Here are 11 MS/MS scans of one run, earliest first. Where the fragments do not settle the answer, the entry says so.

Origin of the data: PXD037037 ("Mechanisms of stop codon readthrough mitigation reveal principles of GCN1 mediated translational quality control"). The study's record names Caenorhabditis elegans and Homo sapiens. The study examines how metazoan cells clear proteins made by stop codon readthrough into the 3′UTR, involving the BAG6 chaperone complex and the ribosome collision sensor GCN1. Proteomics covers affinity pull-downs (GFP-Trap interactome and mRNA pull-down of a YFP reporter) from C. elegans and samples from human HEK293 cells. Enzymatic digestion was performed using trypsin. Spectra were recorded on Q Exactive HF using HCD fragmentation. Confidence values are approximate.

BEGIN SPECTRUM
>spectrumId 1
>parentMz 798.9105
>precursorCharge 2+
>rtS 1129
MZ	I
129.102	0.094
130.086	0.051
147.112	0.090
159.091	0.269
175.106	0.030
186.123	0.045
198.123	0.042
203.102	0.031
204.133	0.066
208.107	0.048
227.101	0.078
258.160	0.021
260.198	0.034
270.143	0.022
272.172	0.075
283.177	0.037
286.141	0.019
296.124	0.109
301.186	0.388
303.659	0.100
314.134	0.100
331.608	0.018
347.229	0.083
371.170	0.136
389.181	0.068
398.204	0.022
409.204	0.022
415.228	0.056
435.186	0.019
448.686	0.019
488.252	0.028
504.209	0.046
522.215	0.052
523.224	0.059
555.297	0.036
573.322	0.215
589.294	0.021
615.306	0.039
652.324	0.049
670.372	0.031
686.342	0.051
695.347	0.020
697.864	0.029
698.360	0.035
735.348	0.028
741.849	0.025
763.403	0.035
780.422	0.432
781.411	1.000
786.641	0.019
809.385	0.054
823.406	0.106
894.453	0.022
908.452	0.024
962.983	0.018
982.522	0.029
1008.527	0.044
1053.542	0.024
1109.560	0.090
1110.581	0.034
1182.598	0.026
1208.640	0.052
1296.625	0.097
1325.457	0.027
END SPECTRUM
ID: TTWVTK[+57.0215]HAAENPGK (0.75)
Neutral mass: 1595.806 Da
Fragment annotation: y3 = 301.186, W immonium = 159.091, b3-H2O = 371.170, y8 = 823.406, b11 = 1296.625, y1-H2O = 129.102, y1 = 147.112, y10 = 1109.560, b3 = 389.181, y2 = 204.133, y4 = 415.228, y11 = 1208.640, y1-NH3 = 130.086, y7 = 686.342, y2-H2O = 186.123, y9 = 1008.527, y6 = 615.306, y3-H2O = 283.177, y10++ = 555.297, y12++ M+1 = 698.360, b2 = 203.102, a2 = 175.106, y12++ = 697.864, b8 = 982.522, b4 = 488.252, b10 = 1182.598, b9 = 1053.542, b7-NH3 = 894.453, y4-NH3 = 398.204, b5 = 589.294

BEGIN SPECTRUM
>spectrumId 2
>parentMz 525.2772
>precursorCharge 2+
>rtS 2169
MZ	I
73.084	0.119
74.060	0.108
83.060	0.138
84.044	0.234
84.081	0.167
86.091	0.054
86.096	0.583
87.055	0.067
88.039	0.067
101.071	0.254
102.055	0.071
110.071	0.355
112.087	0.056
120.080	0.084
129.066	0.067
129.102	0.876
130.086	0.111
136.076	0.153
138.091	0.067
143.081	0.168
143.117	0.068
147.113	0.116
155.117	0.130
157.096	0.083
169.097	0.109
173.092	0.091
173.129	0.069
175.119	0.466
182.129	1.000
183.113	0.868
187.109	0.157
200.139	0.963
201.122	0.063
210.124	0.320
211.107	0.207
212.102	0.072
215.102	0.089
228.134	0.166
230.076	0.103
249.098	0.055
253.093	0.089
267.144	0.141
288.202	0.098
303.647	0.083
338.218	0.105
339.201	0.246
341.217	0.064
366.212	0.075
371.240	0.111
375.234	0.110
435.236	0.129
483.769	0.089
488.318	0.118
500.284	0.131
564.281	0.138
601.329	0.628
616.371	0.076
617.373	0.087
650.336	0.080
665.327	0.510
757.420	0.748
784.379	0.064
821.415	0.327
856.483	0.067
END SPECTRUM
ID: QVGVTEM[+15.9949]LR at M+1 (0.99)
Molecular formula: C43H77N13O15S
Matched intensity: 49%
Bond coverage: 6 of 8
Neutral mass: 1048.540 Da (M+1 peak)
Fragment annotation: a2 = 200.139, y7-CH4SO = 757.420, y5-CH4SO = 601.329, L/I immonium = 86.096, y5 = 665.327, y1 = 175.119, y7 = 821.415, b2-H2O = 210.124, a1 = 101.071, E-H2O immonium = 84.044, b2-NH3 = 211.107, b2 = 228.134, b3-H2O = 267.144, y4 = 564.281, y4-CH4SO = 500.284, y3 = 435.236, y3-CH4SO = 371.240, T immonium = 74.060, y2 = 288.202, b4-H2O = 366.212, E immonium = 102.055, y8-CH4SO = 856.483, R-NH3 immonium = 112.087

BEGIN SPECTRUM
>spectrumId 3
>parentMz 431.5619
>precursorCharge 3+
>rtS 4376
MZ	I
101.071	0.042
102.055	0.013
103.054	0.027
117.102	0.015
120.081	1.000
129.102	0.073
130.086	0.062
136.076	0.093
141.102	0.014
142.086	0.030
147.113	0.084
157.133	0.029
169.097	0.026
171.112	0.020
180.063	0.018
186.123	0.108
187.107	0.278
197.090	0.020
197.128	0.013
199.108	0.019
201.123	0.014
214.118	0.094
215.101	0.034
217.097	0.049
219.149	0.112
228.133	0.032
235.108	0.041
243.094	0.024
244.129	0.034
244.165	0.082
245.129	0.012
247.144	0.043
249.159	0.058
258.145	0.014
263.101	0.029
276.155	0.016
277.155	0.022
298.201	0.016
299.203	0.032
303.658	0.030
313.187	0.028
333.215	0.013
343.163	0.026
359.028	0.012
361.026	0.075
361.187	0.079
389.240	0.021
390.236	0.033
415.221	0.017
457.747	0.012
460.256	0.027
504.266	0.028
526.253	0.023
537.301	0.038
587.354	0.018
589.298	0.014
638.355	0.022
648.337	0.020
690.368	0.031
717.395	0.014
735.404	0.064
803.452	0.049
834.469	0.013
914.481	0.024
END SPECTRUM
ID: FDVQLK[+58.0055]DLEK (0.75)
Neutral mass: 1291.664 Da
Fragment annotation: F immonium = 120.081, int. DV-CO = 187.107, y1 = 147.113, y1-H2O = 129.102, y1-NH3 = 130.086, y6 = 803.452, Q immonium = 101.071, a2 = 235.108, int. DV = 215.101, int. VQ = 228.133, y5 = 690.368, b2 = 263.101, y4 = 504.266, int. DVQ = 343.163, y7-NH3 = 914.481, y3 = 389.240, int. LK[+58.0055]D = 415.221, y2 = 276.155, y2-H2O = 258.145, E immonium = 102.055, y7-NH3++ = 457.747

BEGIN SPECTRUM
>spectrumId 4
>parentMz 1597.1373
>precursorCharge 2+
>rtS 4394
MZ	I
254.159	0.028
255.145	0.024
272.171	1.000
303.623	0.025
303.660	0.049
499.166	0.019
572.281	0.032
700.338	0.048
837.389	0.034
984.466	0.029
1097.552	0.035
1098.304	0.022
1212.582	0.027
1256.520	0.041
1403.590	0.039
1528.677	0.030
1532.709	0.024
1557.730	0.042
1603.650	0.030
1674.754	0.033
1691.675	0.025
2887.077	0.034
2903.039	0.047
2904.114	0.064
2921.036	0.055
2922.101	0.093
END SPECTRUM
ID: ENEN[+0.9840]GEEEEEEAEFGEEDLFHQQGDPR (0.65); else EN[+0.9840]ENGEEEEEEAEFGEEDLFHQQGDPR (0.20); else ENENGEEEEEEAEFGEEDLFHQQGDPR at M+1 (0.05)
A deamidated peptide is hard to tell from a heavier isotope of the unmodified one.
Neutral mass: 3192.260 Da
Fragment annotation, taking the likeliest candidate: y2 = 272.171, b25 = 2922.101, b25-H2O = 2904.114, y6 = 700.338, y9 = 1097.552, y7 = 837.389, y14 = 1674.754, y5 = 572.281, y8 = 984.466, y2-H2O = 254.159, y10 = 1212.582, y2-NH3 = 255.145

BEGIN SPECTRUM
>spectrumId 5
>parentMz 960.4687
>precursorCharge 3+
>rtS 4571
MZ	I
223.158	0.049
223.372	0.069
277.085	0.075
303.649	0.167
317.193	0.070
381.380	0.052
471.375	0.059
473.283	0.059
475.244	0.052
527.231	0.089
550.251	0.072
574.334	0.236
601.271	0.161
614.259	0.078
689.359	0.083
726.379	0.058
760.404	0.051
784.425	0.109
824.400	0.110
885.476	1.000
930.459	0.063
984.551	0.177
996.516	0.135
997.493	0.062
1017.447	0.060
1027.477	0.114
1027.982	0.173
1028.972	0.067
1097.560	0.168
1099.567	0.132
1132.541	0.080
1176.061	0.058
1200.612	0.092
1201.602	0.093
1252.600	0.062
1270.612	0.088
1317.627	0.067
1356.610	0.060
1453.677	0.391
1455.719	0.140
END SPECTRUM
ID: EM[+15.9949]LHSPLPC[+57.0215]TGGKPSGDTPDVFISYR at M+2 (0.90)
Molecular formula: C125H193N33O41S2
Matched intensity: 38%
Bond coverage: 9 of 25
Neutral mass: 2878.384 Da (M+2 peak)
Fragment annotation: y13 = 1453.677, y19++ M+1 = 1027.982, y9 = 1097.560, int. PC[+57.0215]TGGK = 601.271, y8 = 996.516, y19++ = 1027.477, b7 = 824.400, y6 = 784.425, b4 = 527.231, b24++ = 1270.612, y21++ = 1132.541, b5 = 614.259, b2 = 277.085, y11-NH3 = 1252.600, y22++ = 1176.061

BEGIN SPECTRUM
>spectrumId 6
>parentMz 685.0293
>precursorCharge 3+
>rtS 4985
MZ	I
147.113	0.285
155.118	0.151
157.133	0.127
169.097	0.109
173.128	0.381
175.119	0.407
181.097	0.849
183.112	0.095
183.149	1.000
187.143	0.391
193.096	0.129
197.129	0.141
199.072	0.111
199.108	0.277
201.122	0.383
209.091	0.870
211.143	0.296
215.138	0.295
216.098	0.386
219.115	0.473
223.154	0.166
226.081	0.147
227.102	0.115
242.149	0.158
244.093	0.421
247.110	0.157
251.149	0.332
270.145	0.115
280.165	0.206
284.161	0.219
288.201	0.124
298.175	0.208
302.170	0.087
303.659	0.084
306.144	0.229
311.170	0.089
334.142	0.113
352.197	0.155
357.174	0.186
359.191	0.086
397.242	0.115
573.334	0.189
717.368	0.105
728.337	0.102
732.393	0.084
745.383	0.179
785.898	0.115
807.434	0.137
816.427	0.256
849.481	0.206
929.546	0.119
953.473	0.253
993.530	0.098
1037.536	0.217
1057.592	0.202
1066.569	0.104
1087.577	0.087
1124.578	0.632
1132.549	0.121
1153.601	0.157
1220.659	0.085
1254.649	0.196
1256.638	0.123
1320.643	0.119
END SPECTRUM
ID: NELTIQVTSLHAALEQER at M+1 (0.99)
Molecular formula: C87H146N26O31
Matched intensity: 19%
Bond coverage: 9 of 17
Neutral mass: 2052.066 Da (M+1 peak)
Fragment annotation: b2 = 244.093, y1 = 175.119, a2 = 216.098, y7 = 816.427, y8 = 953.473, y11 = 1254.649, b3 = 357.174, y6 = 745.383, y10 = 1153.601, b2-H2O = 226.081, y9 = 1066.569, y13-H2O++ = 732.393

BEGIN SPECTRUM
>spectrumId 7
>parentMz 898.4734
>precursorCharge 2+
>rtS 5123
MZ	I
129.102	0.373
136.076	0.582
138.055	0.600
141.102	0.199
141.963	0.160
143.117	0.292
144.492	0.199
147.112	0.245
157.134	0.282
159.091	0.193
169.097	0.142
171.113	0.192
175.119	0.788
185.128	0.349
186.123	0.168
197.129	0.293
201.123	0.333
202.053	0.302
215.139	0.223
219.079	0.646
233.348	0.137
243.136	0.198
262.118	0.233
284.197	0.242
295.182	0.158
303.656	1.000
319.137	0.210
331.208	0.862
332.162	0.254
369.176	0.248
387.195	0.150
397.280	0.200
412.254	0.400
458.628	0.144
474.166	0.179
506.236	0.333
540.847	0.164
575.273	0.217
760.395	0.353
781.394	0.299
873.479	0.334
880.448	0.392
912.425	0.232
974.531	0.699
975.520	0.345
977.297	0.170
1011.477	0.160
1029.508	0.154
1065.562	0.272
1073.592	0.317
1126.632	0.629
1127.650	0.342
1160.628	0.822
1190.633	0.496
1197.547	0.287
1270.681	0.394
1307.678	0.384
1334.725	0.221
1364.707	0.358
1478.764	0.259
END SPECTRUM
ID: GIFNGFSVTLK[+57.0215]EDGVR (0.75)
Neutral mass: 1794.932 Da
Fragment annotation: y3 = 331.208, y10 = 1160.628, y1 = 175.119, y8 = 974.531, y11 = 1307.678, y12 = 1364.707, y6 = 760.395, y7 = 873.479, y9 = 1073.592, a2 = 143.117, y13 = 1478.764, y5 = 575.273, int. FNG = 319.137, b2 = 171.113

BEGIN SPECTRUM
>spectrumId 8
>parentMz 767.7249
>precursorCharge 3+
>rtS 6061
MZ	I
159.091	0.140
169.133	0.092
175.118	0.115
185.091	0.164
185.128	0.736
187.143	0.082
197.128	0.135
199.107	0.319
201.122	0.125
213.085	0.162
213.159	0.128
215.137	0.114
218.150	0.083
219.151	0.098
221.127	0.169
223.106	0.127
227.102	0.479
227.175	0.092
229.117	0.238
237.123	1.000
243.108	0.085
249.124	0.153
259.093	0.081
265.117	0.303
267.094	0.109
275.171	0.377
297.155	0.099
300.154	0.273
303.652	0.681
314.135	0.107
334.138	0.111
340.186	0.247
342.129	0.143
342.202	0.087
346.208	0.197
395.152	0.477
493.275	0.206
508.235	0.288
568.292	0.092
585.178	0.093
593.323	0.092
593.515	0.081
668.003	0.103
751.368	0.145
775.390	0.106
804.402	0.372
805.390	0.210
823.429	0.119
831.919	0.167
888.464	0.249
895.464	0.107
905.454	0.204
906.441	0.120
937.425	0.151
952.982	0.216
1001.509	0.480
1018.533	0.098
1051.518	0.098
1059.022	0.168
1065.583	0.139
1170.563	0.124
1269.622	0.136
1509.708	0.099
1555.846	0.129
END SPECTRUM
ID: ALDPELLLLRDDGEEEFAGAK (0.99)
Molecular formula: C101H161N25O36
Matched intensity: 33%
Bond coverage: 11 of 20
Neutral mass: 2300.153 Da
Specificity: one end was not made by the enzyme
Fragment annotation: b2 = 185.128, y18++ = 1001.509, y3 = 275.171, b5-H2O = 508.235, b3 = 300.154, y16++ = 888.464, int. PEL = 340.186, y17++ = 952.982, y5 = 493.275, y4 = 346.208, y19++ = 1059.022, y15++ = 831.919, y9 = 937.425, y7 = 751.368, int. DPE = 342.129, y2-NH3 = 201.122, y2 = 218.150

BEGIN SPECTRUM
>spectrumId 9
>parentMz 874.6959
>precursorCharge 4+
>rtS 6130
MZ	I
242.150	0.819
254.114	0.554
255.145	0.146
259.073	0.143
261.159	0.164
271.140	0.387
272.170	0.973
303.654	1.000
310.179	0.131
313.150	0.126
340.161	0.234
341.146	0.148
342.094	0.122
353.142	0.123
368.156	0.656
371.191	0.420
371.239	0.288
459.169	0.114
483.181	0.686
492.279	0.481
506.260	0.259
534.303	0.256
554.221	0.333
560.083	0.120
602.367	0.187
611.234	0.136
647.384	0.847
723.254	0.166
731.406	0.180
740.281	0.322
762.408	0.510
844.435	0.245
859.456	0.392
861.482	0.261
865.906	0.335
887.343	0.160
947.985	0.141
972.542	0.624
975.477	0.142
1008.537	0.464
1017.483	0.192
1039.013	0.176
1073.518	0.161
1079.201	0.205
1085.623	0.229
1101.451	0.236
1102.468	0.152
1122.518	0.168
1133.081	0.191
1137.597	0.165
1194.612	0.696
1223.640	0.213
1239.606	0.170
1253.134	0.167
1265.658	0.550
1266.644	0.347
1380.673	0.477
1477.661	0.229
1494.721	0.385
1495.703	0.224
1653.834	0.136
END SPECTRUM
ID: IQELTQM[+15.9949]LQESHSSLVSTNEHLLQELSQVR at M+2 (0.85)
Molecular formula: C147H245N43O53S
Matched intensity: 19%
Bond coverage: 8 of 29
Neutral mass: 3494.754 Da (M+2 peak)
Fragment annotation: b2 = 242.150, y8 = 972.542, b3 = 371.191, y7 = 859.456, b26-NH3++ = 1494.721, y9-H2O++ = 534.303, y9 = 1085.623, y5 = 602.367, y6 = 731.406, y14 = 1653.834

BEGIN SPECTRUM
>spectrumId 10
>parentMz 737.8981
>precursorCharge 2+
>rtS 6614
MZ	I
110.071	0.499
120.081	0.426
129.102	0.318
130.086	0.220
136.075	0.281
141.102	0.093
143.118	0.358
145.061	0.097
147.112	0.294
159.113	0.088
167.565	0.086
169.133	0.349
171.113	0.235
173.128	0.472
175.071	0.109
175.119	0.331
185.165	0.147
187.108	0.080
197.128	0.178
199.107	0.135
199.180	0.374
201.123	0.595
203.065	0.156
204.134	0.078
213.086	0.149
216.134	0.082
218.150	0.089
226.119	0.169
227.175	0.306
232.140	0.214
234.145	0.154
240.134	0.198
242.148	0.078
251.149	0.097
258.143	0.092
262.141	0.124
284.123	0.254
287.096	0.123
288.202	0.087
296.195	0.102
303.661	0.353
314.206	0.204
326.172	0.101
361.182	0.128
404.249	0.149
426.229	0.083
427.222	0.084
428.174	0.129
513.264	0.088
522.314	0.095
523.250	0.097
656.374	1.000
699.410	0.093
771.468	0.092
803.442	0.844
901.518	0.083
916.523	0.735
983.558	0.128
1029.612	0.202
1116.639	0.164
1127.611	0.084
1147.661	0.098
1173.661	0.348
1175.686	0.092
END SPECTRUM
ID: DSVGSLLFPVVEGR (0.99)
Molecular formula: C66H107N17O21
Matched intensity: 41%
Bond coverage: 10 of 13
Neutral mass: 1473.782 Da
Fragment annotation: y6 = 656.374, y7 = 803.442, y8 = 916.523, F immonium = 120.081, y11 = 1173.661, y1 = 175.119, b3-H2O = 284.123, y2 = 232.140, int. SLL = 314.206, y9 = 1029.612, int. GSL-H2O = 240.134, y10 = 1116.639, b2 = 203.065, b5-H2O = 428.174, y3 = 361.182, a2 = 175.071, int. PVV = 296.195, int. GSL = 258.143

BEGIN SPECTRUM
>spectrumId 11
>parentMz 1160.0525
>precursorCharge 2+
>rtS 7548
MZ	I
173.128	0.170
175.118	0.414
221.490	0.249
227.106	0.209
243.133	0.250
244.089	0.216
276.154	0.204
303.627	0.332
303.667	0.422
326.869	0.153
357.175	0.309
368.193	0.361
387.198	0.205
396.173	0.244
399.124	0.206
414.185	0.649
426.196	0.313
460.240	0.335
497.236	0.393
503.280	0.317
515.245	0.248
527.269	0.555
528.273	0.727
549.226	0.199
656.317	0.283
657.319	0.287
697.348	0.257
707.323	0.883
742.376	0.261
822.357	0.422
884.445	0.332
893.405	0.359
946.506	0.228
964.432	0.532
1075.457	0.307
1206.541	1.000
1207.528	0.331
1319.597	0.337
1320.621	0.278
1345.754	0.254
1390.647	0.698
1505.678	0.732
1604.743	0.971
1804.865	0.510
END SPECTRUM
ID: ESLNASIVDAINQAADC[+57.0215]W[+15.9949]GIR (0.70)
Neutral mass: 2318.090 Da
Fragment annotation: y10 = 1206.541, y14 = 1604.743, y5 = 707.323, y13 = 1505.678, y12 = 1390.647, y8 = 964.432, y16 = 1804.865, y6 = 822.357, y1 = 175.118, b5-H2O = 497.236, y7 = 893.405, y11 = 1319.597, b4-H2O = 426.196, y9-NH3 = 1075.457, b7-H2O = 697.348, b5 = 515.245